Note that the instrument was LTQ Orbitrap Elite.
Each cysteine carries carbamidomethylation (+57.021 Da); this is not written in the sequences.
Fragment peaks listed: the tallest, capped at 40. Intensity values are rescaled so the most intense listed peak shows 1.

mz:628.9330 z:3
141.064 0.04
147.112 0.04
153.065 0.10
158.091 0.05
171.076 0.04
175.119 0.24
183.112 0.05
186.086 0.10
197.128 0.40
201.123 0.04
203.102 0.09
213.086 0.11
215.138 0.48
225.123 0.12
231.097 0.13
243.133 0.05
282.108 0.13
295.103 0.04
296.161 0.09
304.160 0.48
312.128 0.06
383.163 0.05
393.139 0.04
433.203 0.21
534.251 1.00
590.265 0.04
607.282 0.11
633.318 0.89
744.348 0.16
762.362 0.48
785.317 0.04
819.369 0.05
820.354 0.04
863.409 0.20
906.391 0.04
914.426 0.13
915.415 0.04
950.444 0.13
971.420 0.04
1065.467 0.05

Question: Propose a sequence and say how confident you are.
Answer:
- EIANQS[Phospho]PDSTEVTEER | 99%

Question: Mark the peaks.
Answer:
- 158.09: y1-NH3
- 175.12: y1
- 183.11: internal VT-H2O
- 186.09: internal AN
- 201.12: internal VT
- 203.10: internal TE-CO
- 213.09: internal PD
- 215.14: a2
- 225.12: b2-H2O
- 231.10: internal TE
- 243.13: b2
- 296.16: b3-H2O
- 304.16: y2
- 433.20: y3
- 534.25: y4
- 633.32: y5
- 744.35: y6-H2O
- 762.36: y6
- 863.41: y7
- 950.44: y8
- 1065.47: y9

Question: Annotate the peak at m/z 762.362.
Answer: mz=762.362; ion=y6; description=the last 6 residues (EVTEER), charge 1+

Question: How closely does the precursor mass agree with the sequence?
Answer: The error is -0.8 ppm, given a calculated m/z of 628.9335.

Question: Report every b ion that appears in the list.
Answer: b2.